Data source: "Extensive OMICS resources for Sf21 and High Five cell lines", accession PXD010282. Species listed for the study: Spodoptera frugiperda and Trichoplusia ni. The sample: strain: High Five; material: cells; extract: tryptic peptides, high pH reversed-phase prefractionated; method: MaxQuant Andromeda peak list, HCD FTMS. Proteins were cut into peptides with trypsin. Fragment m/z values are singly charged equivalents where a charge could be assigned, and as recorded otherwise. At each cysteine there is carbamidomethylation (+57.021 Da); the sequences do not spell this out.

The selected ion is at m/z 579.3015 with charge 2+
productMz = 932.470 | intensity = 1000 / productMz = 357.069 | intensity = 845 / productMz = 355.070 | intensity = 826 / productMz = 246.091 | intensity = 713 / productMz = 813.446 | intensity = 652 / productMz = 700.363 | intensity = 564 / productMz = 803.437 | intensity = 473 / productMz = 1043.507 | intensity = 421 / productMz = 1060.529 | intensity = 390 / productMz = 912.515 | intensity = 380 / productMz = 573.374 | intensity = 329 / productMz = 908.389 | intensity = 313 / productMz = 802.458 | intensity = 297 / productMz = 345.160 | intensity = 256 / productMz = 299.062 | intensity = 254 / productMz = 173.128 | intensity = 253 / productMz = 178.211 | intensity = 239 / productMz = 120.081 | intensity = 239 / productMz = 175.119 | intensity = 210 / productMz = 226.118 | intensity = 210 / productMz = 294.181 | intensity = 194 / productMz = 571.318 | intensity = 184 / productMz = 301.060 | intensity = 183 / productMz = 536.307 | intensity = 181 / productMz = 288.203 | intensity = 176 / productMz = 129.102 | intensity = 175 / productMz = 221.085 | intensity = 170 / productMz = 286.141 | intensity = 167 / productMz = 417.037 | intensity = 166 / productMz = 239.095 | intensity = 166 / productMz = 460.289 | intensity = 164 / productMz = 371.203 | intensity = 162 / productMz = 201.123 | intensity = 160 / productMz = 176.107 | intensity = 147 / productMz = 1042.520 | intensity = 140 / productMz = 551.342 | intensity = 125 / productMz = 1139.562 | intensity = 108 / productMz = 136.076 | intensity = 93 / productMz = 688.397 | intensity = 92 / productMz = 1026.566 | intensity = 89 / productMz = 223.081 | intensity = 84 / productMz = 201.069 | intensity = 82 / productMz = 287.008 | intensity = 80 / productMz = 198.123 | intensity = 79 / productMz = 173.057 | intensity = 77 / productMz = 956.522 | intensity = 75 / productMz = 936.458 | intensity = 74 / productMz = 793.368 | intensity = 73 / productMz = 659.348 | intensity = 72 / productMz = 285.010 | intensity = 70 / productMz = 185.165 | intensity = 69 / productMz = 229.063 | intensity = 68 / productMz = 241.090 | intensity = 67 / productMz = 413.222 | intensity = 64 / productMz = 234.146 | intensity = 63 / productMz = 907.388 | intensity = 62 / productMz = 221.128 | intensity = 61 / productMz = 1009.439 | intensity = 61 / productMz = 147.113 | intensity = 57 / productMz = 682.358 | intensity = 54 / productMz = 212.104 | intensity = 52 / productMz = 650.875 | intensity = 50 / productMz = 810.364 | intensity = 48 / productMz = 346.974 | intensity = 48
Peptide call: MNVIESLHSK
Probability: 0.99
Elemental formula: C49H84N14O16S | Precursor mass error: -2.2 ppm | Bond coverage: 8 of 9 | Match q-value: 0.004 | Peptide ends: one end was not made by the enzyme
Fragment ions:
productMz = 932.470 | intensity = 1000 | ion = ? / productMz = 357.069 | intensity = 845 | ion = ? / productMz = 355.070 | intensity = 826 | ion = ? / productMz = 246.091 | intensity = 713 | ion = b2 / productMz = 813.446 | intensity = 652 | ion = y7 / productMz = 700.363 | intensity = 564 | ion = y6 / productMz = 803.437 | intensity = 473 | ion = ? / productMz = 1043.507 | intensity = 421 | ion = ? / productMz = 1060.529 | intensity = 390 | ion = ? / productMz = 912.515 | intensity = 380 | ion = y8 / productMz = 573.374 | intensity = 329 | ion = ? / productMz = 908.389 | intensity = 313 | ion = ? / productMz = 802.458 | intensity = 297 | ion = ? / productMz = 345.160 | intensity = 256 | ion = b3 / productMz = 299.062 | intensity = 254 | ion = ? / productMz = 173.128 | intensity = 253 | ion = ? / productMz = 178.211 | intensity = 239 | ion = ? / productMz = 120.081 | intensity = 239 | ion = ? / productMz = 175.119 | intensity = 210 | ion = ? / productMz = 226.118 | intensity = 210 | ion = ? / productMz = 294.181 | intensity = 194 | ion = ? / productMz = 571.318 | intensity = 184 | ion = y5 / productMz = 301.060 | intensity = 183 | ion = ? / productMz = 536.307 | intensity = 181 | ion = ? / productMz = 288.203 | intensity = 176 | ion = ? / productMz = 129.102 | intensity = 175 | ion = y1-H2O / productMz = 221.085 | intensity = 170 | ion = ? / productMz = 286.141 | intensity = 167 | ion = ? / productMz = 417.037 | intensity = 166 | ion = ? / productMz = 239.095 | intensity = 166 | ion = ? / productMz = 460.289 | intensity = 164 | ion = ? / productMz = 371.203 | intensity = 162 | ion = y3 / productMz = 201.123 | intensity = 160 | ion = ? / productMz = 176.107 | intensity = 147 | ion = ? / productMz = 1042.520 | intensity = 140 | ion = ? / productMz = 551.342 | intensity = 125 | ion = ? / productMz = 1139.562 | intensity = 108 | ion = ? / productMz = 136.076 | intensity = 93 | ion = ? / productMz = 688.397 | intensity = 92 | ion = ? / productMz = 1026.566 | intensity = 89 | ion = y9 / productMz = 223.081 | intensity = 84 | ion = ? / productMz = 201.069 | intensity = 82 | ion = ? / productMz = 287.008 | intensity = 80 | ion = ? / productMz = 198.123 | intensity = 79 | ion = ? / productMz = 173.057 | intensity = 77 | ion = ? / productMz = 956.522 | intensity = 75 | ion = ? / productMz = 936.458 | intensity = 74 | ion = ? / productMz = 793.368 | intensity = 73 | ion = ? / productMz = 659.348 | intensity = 72 | ion = ? / productMz = 285.010 | intensity = 70 | ion = ? / productMz = 185.165 | intensity = 69 | ion = ? / productMz = 229.063 | intensity = 68 | ion = b2-NH3 / productMz = 241.090 | intensity = 67 | ion = ? / productMz = 413.222 | intensity = 64 | ion = ? / productMz = 234.146 | intensity = 63 | ion = y2 / productMz = 907.388 | intensity = 62 | ion = ? / productMz = 221.128 | intensity = 61 | ion = ? / productMz = 1009.439 | intensity = 61 | ion = ? / productMz = 147.113 | intensity = 57 | ion = y1 / productMz = 682.358 | intensity = 54 | ion = y6-H2O / productMz = 212.104 | intensity = 52 | ion = ? / productMz = 650.875 | intensity = 50 | ion = ? / productMz = 810.364 | intensity = 48 | ion = ? / productMz = 346.974 | intensity = 48 | ion = ?